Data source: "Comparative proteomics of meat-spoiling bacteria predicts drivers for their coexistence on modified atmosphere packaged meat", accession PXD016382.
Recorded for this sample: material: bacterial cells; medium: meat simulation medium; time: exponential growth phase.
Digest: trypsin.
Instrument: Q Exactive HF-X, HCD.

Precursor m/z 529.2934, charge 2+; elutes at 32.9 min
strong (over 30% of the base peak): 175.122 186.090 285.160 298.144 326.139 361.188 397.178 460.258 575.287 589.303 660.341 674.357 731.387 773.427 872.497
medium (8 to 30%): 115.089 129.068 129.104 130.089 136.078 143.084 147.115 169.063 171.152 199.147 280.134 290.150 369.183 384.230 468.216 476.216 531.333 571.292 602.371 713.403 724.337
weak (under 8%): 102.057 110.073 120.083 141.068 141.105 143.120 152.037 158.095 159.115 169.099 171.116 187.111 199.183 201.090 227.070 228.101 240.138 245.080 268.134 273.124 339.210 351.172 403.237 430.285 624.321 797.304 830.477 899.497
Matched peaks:
ion	m/z
y1 +R	175.122
y3 +GE	361.188
y4 +D	476.216
y5 +V	575.287
y6 +V	674.357
y7 +V	773.427
y8 +V	872.497
b2 +GQ	186.090
b3 +V	285.160
b4 +V	384.230
b2-NH3	169.063
b3-NH3	268.134
a2	158.095
imm. E	102.057
Rank 1: GQVVVVDGER 0.99
Elemental formula: C44H76N14O16
Calculated monoisotopic mass: 1056.5564 Da
Error: +15.0 ppm
Intensity explained: 37%
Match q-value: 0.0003
Neutral mass: 1056.572 Da